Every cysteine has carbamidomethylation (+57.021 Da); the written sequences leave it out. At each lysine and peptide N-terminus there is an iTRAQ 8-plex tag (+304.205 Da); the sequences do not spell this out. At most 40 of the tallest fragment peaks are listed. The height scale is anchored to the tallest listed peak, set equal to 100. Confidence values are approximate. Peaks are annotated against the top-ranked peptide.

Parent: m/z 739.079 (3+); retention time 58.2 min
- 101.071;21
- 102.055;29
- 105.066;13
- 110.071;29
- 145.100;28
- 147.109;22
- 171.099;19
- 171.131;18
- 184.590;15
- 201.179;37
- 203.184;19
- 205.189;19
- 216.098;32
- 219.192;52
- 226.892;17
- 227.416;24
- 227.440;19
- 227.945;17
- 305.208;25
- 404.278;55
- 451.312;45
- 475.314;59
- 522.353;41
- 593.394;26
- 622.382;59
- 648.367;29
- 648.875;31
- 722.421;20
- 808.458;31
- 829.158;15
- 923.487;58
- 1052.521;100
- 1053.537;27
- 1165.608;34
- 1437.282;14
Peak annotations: y1 +K (451.312), y2 +A (522.353), y3 +A (593.394), y4 +E (722.421), b1 +V (404.278), b2 +A (475.314), b3 +F (622.382), b4 +W (808.458), b5 +N[+0.9840] (923.487), b6 +E (1052.521), b7 +L (1165.608), internal SQ (216.098), Q immonium (101.071), E immonium (102.055), intact tag (305.208)
Peptide call: VAFWN[+0.9840]ELLSQEAAK
Confidence: 99%
Other contenders: nothing close
Mods: deamidation on N5
Calculated monoisotopic mass: 2214.2146 Da
Share of listed intensity explained: 58%
Bond coverage: 11 of 13
Neutral mass: 2214.215 Da

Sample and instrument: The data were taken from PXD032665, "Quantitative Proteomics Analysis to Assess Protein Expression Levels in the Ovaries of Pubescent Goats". Sample origin: Capra hircus. Experimental condition: strain: Anhui white goat; material: ovary; itraq mix: prepubertal and pubertal ovaries. Digested with trypsin. The instrument used was Q Exactive HF.